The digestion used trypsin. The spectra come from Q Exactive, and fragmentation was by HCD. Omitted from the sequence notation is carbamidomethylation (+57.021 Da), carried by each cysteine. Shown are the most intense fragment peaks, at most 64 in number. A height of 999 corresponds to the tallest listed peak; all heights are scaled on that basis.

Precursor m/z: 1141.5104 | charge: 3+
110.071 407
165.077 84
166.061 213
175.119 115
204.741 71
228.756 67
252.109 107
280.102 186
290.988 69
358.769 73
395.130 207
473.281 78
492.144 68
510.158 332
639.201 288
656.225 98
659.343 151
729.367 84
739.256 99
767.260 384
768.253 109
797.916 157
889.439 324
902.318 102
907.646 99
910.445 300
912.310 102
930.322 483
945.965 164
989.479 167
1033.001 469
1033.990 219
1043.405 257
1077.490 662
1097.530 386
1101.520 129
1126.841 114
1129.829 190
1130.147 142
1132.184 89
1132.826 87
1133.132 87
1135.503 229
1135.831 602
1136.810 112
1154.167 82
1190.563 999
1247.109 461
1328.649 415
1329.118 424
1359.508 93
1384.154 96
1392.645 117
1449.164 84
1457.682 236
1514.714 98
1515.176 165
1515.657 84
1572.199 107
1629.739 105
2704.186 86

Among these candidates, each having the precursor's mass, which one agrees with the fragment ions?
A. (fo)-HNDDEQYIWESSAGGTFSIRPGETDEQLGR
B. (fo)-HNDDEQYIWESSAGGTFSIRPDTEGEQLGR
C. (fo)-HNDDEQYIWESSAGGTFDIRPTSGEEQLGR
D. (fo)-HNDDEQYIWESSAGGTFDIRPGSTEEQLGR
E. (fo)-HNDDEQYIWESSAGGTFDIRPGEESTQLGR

B
A count of matched b and y ions gives 23 for A, 25 for B, 22 for C, 22 for D and 22 for E.

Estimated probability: 0.90
Fragment ions:
ion	m/z
Imm-H	110.071
b1	166.061
y1	175.119
a2	252.109
b2	280.102
b3	395.130
y4	473.281
b4-H2O	492.144
b4	510.158
b5	639.201
y6	659.343
y13^2	729.367
b6	767.260
y8	889.439
y17^2	910.445
b7-H2O	912.310
b7	930.322
y18^2	945.965
y19^2	989.479
y20^2	1033.001
b8	1043.405
y21^2	1097.530
y10	1101.520
precursor-H2O^3	1135.503
precursor-NH3^3	1135.831
y22^2	1190.563
y23^2	1247.109
y24^2	1328.649
y25-NH3^2	1384.154
y25^2	1392.645
y27^2	1514.714
y28^2	1572.199